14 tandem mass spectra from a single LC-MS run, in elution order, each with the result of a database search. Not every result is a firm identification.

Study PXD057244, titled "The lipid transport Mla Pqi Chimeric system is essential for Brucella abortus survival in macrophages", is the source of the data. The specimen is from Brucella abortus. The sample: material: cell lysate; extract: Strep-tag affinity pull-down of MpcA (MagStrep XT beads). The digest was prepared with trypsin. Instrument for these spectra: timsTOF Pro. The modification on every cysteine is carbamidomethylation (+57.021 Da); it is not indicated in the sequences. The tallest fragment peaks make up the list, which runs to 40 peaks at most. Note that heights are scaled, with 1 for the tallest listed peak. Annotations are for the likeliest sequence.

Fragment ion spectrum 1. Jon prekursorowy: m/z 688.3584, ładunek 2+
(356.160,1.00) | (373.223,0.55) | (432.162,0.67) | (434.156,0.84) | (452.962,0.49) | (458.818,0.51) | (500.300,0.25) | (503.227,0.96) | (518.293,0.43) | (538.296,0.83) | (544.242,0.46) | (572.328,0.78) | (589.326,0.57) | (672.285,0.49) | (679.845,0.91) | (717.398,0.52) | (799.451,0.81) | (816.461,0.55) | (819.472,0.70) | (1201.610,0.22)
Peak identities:
717.398 → y6+
816.461 → y7+ +V
538.296 → y9++ +MK
432.162 → b5+
1201.610 → b12+
373.223 → y3-NH3+
500.300 → y4-H2O+
799.451 → y7-NH3+
679.845 → parent-NH3++
Peptide call: GGADMKVQAQSKR
Confidence: 90%
Explained intensity: 42%

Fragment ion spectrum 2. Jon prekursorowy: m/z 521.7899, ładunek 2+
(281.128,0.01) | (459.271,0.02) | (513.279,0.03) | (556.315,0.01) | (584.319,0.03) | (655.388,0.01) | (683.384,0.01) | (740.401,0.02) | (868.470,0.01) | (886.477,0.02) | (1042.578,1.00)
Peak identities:
459.271 → y4+
886.477 → y8+
584.319 → b5+
683.384 → b6+ +V
740.401 → b7+ +G
868.470 → b8+ +Q
655.388 → a6+
513.279 → parent-NH3++
1042.578 → parent+
Peptide call: RGEQLVGQR
Confidence: 90%
Explained intensity: 98%

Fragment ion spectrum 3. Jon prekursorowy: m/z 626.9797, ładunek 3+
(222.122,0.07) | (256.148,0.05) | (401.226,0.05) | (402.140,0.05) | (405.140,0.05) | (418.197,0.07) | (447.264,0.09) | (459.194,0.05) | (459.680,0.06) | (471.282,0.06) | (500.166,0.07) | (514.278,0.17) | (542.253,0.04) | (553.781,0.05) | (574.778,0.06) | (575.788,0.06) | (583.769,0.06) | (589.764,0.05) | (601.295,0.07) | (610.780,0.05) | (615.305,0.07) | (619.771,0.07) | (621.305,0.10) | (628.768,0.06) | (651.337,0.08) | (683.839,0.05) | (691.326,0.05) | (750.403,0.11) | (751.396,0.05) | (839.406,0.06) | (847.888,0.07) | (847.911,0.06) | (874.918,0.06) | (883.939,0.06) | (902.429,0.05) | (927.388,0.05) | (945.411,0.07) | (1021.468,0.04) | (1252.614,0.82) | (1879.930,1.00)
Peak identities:
514.278 → y4+
651.337 → y5+ +H
750.403 → y6+ +V
847.911 → y15++
839.406 → y15-NH3++
874.918 → y16-NH3++
621.305 → parent-NH3+++
Peptide call: LASARPGTMEDVHNQPR
Confidence: 90%
Explained intensity: 15%

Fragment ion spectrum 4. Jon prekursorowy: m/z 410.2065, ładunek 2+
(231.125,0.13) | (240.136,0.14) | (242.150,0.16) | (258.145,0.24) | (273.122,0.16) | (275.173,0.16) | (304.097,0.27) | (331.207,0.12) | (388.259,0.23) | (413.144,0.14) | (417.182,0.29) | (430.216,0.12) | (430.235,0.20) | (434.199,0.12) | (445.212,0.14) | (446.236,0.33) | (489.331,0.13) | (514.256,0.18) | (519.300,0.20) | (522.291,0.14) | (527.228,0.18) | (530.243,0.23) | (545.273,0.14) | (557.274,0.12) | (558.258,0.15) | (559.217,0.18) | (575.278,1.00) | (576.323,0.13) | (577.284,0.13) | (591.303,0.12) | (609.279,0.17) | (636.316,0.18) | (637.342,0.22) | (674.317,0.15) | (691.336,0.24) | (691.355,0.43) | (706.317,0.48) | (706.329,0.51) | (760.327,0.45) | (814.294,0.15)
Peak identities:
331.207 → y3+ +VGR
446.236 → y4+ +D
575.278 → y5+ +E
706.317 → y6+ +M
557.274 → y5-H2O+
558.258 → y5-NH3+
Peptide call: LMEDVGR
Confidence: 98%
Explained intensity: 25%

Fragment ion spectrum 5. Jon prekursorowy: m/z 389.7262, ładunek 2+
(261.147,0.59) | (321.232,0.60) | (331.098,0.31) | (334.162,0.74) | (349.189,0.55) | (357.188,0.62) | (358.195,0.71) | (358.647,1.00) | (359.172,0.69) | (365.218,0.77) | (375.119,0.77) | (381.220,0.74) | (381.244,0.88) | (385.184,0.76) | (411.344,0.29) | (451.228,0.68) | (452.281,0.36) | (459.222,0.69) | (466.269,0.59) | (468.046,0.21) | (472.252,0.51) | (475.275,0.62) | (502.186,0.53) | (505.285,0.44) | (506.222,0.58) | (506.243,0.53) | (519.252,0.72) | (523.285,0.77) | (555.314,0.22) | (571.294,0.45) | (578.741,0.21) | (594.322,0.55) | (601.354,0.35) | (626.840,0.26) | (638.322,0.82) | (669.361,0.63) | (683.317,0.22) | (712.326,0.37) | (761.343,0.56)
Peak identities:
365.218 → y3+ +FAK
466.269 → y4+ +T
523.285 → y5+ +G
594.322 → y6+ +A
505.285 → y5-H2O+
381.220 → parent-NH3++
Peptide call: AIAGTFAK
Confidence: 99%
Explained intensity: 18%

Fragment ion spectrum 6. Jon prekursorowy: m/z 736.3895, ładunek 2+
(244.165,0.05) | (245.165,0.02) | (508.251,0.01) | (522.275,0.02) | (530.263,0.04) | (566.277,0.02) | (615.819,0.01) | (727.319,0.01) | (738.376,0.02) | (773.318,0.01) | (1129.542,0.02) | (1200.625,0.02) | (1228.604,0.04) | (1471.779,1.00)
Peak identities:
244.165 → y2+ +PK
522.275 → y10++
1129.542 → b11+
1228.604 → b12+ +V
1200.625 → a12+
1471.779 → parent+
Peptide call: ITVDRDESAAAVPK
Confidence: 60%

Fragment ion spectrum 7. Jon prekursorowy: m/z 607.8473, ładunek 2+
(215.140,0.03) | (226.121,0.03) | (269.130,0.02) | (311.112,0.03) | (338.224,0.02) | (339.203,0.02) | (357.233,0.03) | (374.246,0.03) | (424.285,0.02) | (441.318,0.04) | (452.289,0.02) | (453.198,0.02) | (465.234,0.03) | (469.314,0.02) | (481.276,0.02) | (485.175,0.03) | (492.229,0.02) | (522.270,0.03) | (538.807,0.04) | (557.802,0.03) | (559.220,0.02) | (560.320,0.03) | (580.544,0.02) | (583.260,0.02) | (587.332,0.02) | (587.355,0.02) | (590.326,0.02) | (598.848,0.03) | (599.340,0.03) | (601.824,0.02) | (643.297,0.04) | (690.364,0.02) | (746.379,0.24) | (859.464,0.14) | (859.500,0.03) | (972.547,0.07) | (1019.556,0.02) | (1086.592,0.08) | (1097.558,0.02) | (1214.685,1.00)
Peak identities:
560.320 → y5+
746.379 → y7+ +GE
859.464 → y8+ +L
972.547 → y9+ +I
1086.592 → y10+ +N
469.314 → b4+
226.121 → b2-NH3+
339.203 → b3-NH3+
452.289 → b4-NH3+
441.318 → a4+
598.848 → parent-H2O++
599.340 → parent-NH3++
1214.685 → parent+
Peptide call: KNILGEGNITR
Confidence: 99%
Explained intensity: 72%

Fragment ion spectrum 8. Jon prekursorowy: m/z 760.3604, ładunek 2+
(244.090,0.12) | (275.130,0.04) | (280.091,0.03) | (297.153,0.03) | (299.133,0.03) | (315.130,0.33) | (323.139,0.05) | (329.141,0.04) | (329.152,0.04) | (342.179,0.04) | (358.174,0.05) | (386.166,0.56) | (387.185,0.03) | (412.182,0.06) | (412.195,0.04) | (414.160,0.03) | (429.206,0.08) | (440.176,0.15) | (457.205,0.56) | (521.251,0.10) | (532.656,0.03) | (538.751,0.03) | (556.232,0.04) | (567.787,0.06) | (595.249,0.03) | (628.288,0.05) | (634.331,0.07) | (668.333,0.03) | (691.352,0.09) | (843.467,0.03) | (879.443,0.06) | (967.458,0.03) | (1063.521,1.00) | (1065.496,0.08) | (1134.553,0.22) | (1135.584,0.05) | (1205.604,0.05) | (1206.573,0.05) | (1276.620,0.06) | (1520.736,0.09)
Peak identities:
521.251 → y4+
634.331 → y5+ +I
691.352 → y6+ +G
879.443 → y8+ +ST
1063.521 → y10+ +PS
1134.553 → y11+ +A
567.787 → y11++
1205.604 → y12+ +A
1276.620 → y13+ +A
244.090 → b2+ +DQ
315.130 → b3+ +A
386.166 → b4+ +A
457.205 → b5+ +A
440.176 → b5-NH3+
358.174 → a4+
342.179 → int(QAAA)
Peptide call: DQAAAPSSTGISQMR
Confidence: 99%
Explained intensity: 77%

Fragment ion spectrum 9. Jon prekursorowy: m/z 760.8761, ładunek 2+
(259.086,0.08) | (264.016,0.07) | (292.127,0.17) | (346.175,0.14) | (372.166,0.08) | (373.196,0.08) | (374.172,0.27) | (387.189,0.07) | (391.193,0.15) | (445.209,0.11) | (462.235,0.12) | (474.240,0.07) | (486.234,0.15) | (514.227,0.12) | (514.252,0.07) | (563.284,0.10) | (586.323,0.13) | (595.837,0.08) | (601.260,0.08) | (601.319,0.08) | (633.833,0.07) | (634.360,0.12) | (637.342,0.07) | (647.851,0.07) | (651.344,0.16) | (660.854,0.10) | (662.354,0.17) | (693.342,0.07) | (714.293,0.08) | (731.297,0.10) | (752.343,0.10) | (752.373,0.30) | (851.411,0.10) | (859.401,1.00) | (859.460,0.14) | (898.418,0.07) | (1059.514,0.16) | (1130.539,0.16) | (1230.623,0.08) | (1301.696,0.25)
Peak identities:
859.401 → y7+
1059.514 → y9+ +SI
1130.539 → y10+ +A
292.127 → b2+ +QY
391.193 → b3+ +V
462.235 → b4+ +A
662.354 → b6+ +SI
374.172 → b3-NH3+
445.209 → b4-NH3+
634.360 → a6+
752.373 → parent-NH3++
372.166 → int(YAH)
Peptide call: QYVASIPEDYAHK
Confidence: 90%
Explained intensity: 50%

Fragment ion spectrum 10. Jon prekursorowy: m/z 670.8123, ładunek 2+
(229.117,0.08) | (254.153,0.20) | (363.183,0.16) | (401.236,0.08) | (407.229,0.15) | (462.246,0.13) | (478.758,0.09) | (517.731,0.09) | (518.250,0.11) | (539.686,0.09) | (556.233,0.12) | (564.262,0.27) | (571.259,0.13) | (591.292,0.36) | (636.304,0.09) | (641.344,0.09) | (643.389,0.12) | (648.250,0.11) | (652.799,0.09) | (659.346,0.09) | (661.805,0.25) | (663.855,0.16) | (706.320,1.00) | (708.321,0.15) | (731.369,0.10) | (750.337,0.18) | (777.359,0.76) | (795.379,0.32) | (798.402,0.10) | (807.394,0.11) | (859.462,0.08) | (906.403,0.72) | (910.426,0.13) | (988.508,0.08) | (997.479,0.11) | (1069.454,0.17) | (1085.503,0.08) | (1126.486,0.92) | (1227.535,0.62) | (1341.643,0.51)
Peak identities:
363.183 → y3+ +MGR
462.246 → y4+ +V
591.292 → y5+ +E
706.320 → y6+ +D
777.359 → y7+ +A
906.403 → y8+ +E
1069.454 → y9+ +Y
1126.486 → y10+ +G
1227.535 → y11+ +T
564.262 → b5+
750.337 → b7+ +AD
254.153 → b3-H2O+
661.805 → parent-H2O++
229.117 → int(EV)
Peptide call: LTGYEADEVMGR
Confidence: 99%
Explained intensity: 63%

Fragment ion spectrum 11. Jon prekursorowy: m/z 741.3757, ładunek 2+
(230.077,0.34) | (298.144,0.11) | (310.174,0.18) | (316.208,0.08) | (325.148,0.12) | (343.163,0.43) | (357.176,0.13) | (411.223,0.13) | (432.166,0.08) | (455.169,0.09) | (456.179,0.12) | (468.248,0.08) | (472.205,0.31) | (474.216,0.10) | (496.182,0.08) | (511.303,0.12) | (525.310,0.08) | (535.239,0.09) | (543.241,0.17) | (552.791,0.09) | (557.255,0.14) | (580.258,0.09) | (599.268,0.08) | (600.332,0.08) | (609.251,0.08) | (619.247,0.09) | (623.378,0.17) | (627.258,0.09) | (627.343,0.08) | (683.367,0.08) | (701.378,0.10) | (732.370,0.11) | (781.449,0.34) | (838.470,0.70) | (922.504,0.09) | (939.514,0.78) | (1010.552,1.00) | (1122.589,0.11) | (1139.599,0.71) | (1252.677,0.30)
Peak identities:
310.174 → y2+ +YK
411.223 → y3+ +T
623.378 → y5+ +VL
781.449 → y7+ +GT
838.470 → y8+ +G
939.514 → y9+ +T
1010.552 → y10+ +A
1139.599 → y11+ +E
1252.677 → y12+ +I
230.077 → b2+ +DN
343.163 → b3+ +I
472.205 → b4+ +E
543.241 → b5+ +A
325.148 → b3-H2O+
627.258 → b6-NH3+
732.370 → parent-H2O++
357.176 → int(NIE)
Peptide call: DNIEATGGTVLTYK
Confidence: 99%
Explained intensity: 74%

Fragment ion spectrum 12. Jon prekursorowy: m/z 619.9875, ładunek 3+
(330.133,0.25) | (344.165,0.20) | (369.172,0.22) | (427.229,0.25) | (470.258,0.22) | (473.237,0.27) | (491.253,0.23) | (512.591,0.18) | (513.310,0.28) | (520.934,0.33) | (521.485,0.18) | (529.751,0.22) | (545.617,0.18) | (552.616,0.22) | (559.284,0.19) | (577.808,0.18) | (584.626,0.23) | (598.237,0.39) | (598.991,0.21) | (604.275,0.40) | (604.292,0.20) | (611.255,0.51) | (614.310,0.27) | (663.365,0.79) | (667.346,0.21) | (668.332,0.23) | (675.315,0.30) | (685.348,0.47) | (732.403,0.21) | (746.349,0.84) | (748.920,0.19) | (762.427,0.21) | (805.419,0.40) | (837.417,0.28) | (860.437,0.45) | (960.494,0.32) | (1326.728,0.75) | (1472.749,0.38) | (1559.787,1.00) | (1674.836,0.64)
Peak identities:
473.237 → y4+
604.275 → y5+ +M
675.315 → y6+ +A
746.349 → y7+ +A
960.494 → y9+ +TI
685.348 → b6+
667.346 → b6-H2O+
668.332 → b6-NH3+
491.253 → b9-H2O++
614.310 → parent-NH3+++
Peptide call: NKAEEINVTIAAMPNDK
Confidence: 90%
Explained intensity: 26%

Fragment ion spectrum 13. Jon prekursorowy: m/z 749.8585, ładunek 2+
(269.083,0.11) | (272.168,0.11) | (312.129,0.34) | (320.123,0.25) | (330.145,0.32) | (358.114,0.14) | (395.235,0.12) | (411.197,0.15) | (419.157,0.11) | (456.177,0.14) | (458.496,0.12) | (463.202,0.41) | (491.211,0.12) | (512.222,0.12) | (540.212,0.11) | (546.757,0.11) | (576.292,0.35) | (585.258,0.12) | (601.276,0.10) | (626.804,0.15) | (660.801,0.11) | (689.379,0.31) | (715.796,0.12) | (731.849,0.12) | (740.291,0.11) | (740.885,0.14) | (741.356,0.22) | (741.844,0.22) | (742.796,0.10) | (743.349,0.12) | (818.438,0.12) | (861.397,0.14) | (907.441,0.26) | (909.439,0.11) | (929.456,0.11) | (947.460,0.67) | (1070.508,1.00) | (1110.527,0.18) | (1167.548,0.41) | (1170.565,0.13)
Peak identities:
272.168 → y2+ +PR
907.441 → y7+
1070.508 → y8+ +Y
330.145 → b3+ +NNT
576.292 → y9-H2O++
626.804 → y10-H2O++
312.129 → b3-H2O+
411.197 → b4-H2O+
741.356 → parent-NH3++
Peptide call: NNTVYNTFCIPR
Confidence: 90%
Explained intensity: 35%

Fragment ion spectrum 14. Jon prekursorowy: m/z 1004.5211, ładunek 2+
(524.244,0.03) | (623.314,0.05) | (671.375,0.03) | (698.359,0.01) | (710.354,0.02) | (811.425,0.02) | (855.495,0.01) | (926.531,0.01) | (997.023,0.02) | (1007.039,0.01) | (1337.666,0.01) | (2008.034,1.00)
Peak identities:
671.375 → y7+
855.495 → y9+ +AL
926.531 → y10+ +A
811.425 → y17++
524.244 → b5+
623.314 → b6+ +V
710.354 → b7+ +S
1337.666 → b14+
2008.034 → parent+
Peptide call: DLSAHVSDLSGAALGPDALAK
Confidence: 90%
Explained intensity: 96%